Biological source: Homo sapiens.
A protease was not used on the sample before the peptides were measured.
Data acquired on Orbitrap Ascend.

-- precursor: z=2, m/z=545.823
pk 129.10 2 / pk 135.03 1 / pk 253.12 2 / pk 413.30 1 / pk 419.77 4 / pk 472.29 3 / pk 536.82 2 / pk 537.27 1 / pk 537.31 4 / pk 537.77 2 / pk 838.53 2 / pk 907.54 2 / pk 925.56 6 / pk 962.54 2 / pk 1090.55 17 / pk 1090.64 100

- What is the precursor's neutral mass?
  1089.631 Da, calculated as (m/z − 1.00728) × 2.

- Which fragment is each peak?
    253.12 y2
  413.30 b3
  419.77 b7^2
  536.82 p-H2O^2
  537.31 p-NH3^2
  838.53 b7
  907.54 b8-H2O
  925.56 b8
  962.54 y8
  1090.64 p

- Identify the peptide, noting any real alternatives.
  KKRPKAESF, probability 99%

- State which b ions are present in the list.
  b3, b7 and b8.

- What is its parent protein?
  Acylamino-acid-releasing enzyme (APEH, P13798), residues 168 to 176.

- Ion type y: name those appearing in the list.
  y2 and y8.